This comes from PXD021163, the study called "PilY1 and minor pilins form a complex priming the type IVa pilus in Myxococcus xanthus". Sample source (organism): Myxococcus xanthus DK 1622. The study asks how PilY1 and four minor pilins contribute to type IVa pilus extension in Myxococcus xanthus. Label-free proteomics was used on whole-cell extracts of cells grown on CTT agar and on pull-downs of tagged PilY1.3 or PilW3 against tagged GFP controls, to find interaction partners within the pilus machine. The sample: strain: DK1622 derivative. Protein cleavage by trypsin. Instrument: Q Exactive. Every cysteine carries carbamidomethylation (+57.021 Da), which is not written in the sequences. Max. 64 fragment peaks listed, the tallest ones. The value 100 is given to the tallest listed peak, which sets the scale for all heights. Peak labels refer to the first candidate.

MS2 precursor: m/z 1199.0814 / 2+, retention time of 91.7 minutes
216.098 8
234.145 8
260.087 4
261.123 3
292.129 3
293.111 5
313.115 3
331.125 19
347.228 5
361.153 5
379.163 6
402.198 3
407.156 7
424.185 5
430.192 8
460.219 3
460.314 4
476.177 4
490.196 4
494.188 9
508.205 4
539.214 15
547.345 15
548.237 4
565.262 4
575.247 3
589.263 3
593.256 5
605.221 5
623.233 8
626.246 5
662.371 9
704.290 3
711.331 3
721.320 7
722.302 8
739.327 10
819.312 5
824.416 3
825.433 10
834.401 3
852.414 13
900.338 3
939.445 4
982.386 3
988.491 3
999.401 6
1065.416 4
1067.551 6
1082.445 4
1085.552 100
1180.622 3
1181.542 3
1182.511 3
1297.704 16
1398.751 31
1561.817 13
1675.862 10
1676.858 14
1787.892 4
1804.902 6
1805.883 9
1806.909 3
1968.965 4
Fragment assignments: 234.15 = y2, 347.23 = y3, 460.31 = y4, 547.35 = y5, 662.37 = y6, 825.43 = y7, 988.49 = y8, 1085.55 = y9, 1297.70 = y11, 1398.75 = y12, 1561.82 = y13, 1675.86 = y14, 1804.90 = y15, 430.19 = b5, 593.26 = b6, 722.30 = b7, 999.40 = b9, 1067.55 = y9-H2O, 1180.62 = y10-H2O, 575.25 = b6-H2O, 704.29 = b7-H2O, 819.31 = b8-NH3, 982.39 = b9-NH3, 1082.45 = b10-H2O, 402.20 = a5, 565.26 = a6, 216.10 = int SGA, 260.09 = int DSG, 261.12 = int PY, 292.13 = int GAY, 293.11 = int YE, 331.13 = int DSGA, 361.15 = int NYT-H2O, 379.16 = int NYT, 407.16 = int YEN, 424.19 = int PYY, 508.21 = int ENYT, 539.21 = int PYYD, 626.25 = int PYYDS, 739.33 = int PYYDSL, 1676.86 = y14 M+1
Possible peptides:
* VDSGAYENYTVLPYYDSLLSK - confident
PTMs: none
Monoisotopic mass: 2396.1424 Da
Precursor error: +2.4 ppm
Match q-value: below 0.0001